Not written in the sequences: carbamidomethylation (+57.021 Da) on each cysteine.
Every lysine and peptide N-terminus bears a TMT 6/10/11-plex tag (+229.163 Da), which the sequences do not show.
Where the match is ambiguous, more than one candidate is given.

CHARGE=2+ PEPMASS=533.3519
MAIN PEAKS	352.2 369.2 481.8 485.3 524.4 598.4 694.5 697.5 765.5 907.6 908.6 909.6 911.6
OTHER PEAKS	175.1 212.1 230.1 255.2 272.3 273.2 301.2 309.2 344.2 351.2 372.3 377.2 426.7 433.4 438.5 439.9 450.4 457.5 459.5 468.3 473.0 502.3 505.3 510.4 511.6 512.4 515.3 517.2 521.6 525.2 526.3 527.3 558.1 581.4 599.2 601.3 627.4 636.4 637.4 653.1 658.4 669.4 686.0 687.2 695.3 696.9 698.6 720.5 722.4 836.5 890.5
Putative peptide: AALLVPPR
Confidence in the match: 0.99
Modifications: only the fixed ones | Mass error: -1.6 ppm | Explained intensity: 57% | Protein: Plakophilin-2 (PKP2, Q99959) | Protein positions: 186-193 | Protein's organism: Homo sapiens | Precursor neutral mass: 1064.689 Da | Order taken from the database: none
Assigned peaks: 175.1 (y1), 272.3 (y2), 369.2 (y3), 468.3 (y4), 581.4 (y5), 694.5 (y6), 765.5 (y7), 301.2 (b1), 372.3 (b2), 485.3 (b3), 598.4 (b4), 697.5 (b5), 255.2 (y2-NH3), 351.2 (y3-H2O), 352.2 (y3-NH3), 273.2 (a1), 344.2 (a2), 524.4 (prec-H2O++), 695.3 (y6 M+1), 698.6 (b5 M+1)

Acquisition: Source species: Homo sapiens. Recorded for this sample: fraction: 18. Proteolytic enzyme: trypsin. The fragmentation method was CID, and the measurements were made on Orbitrap Fusion Lumos. Fragment tolerance: 0.5 m/z.